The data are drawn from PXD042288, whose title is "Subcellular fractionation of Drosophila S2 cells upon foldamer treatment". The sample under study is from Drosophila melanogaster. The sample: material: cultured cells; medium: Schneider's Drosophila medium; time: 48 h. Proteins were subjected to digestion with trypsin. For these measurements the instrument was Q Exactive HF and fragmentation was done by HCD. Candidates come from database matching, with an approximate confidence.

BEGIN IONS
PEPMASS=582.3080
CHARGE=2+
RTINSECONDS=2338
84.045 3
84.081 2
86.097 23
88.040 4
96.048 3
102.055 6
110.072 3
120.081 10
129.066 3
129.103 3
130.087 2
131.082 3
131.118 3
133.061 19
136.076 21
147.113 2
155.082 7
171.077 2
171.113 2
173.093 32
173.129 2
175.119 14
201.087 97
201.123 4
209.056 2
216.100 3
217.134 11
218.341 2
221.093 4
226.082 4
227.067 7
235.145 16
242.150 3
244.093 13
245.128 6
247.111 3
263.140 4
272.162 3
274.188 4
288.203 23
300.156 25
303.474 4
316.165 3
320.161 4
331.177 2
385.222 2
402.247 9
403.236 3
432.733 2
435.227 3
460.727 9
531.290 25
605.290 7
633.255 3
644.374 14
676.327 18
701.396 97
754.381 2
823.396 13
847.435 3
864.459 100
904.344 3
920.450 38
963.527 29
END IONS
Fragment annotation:
- 175.119: y1 +R
- 274.188: y2 +V
- 402.247: y3 +Q
- 531.290: y4 +E
- 644.374: y5 +I
- 701.396: y6 +G
- 864.459: y7 +Y
- 432.733: y7^2
- 963.527: y8 +V
- 201.087: b2 +AE
- 300.156: b3 +V
- 385.222: y3-17
- 847.435: y7-17
- 173.093: a2
- 272.162: a3
- 171.113: GI internal
- 221.093: YG internal
- 235.145: VY-28 internal
- 263.140: VY internal
- 320.161: VYG internal
- 84.045: Imm-E-18
- 86.097: Imm-L/I
- 102.055: Imm-E
- 136.076: Imm-Y
Putative IDs: {"AEVYGIEQVR": "almost certain"}
Modified residues: none | Formula: C51H82N14O17 | Theoretical neutral mass: 1162.5982 Da | Precursor mass error: +2.8 ppm | Bond coverage: 8 of 9 | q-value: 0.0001 | Protein's organism: Drosophila melanogaster | Stretches of unproven order: A1-E2